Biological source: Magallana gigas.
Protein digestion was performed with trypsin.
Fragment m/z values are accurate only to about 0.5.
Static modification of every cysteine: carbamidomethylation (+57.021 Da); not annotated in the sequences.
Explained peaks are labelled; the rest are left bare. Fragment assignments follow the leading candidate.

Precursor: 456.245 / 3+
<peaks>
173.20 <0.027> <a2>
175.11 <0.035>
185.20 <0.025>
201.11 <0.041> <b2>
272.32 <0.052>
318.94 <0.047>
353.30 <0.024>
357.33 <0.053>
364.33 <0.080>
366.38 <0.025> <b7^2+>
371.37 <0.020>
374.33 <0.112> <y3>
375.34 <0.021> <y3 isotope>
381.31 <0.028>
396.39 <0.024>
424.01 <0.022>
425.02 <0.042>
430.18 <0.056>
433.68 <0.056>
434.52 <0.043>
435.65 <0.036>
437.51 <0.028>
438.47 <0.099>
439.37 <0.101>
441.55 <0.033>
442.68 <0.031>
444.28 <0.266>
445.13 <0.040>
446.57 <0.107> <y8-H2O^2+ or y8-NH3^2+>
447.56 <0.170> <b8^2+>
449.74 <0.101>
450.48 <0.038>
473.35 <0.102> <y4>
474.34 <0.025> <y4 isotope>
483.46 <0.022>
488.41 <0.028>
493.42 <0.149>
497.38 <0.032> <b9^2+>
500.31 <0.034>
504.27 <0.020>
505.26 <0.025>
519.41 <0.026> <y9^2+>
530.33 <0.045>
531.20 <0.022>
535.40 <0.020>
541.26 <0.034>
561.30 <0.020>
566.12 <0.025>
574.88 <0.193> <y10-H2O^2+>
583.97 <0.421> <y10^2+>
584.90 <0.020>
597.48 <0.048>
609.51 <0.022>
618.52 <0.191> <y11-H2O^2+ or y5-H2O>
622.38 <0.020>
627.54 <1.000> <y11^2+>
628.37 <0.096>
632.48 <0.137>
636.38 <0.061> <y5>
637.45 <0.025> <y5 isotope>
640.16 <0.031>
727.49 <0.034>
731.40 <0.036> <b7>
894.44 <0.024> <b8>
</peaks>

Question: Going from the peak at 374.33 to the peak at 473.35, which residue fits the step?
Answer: The spacing comes out at 99.02. That corresponds to valine (V), residue mass 99.07.

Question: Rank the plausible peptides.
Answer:
1. ISEKDGTYVINK, secure

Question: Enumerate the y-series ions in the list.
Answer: y3, y4, y5, y9, y10 and y11.

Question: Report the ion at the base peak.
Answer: The signal at m/z 627.54 is annotated y11^2+: the last 11 residues (SEKDGTYVINK), charge 2+.

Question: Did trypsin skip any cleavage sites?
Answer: 1, on the C-terminal side of K4.

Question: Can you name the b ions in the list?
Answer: b2, b7, b8 and b9.